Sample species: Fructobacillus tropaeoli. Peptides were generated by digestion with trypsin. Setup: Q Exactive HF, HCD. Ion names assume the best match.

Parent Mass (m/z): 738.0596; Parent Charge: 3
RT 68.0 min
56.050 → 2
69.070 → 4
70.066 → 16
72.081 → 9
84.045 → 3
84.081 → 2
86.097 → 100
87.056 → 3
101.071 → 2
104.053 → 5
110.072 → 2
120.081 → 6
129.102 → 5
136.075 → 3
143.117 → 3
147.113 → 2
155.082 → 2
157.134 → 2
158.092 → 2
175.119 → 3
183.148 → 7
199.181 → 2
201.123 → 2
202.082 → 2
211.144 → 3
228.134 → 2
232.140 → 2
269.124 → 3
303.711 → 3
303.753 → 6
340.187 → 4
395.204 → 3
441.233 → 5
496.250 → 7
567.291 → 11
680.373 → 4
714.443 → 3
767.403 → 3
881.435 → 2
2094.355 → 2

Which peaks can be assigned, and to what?
y_1+ 175.119
y_2+ 232.140
y_3+ 395.204
y_4+ 496.250
y_5+ 567.291
y_6+ 680.373
y_7+ 767.403
b_2+ 211.144
b_3+ 340.187
b_4+ 441.233
y_1-NH3+ 158.092
a_2+ 183.148
internal-GP 155.082
internal-SL 201.123
internal-NS 202.082
internal-NI 228.134
internal-GPN 269.124
immonium P 70.066
immonium E-H2O 84.045
immonium L/I 86.097
immonium N 87.056
immonium Y 136.075

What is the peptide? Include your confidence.
PIETPEGPNIGLINSLATYGR
Estimated confidence: confident, 99%

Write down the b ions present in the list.
b2, b3 and b4.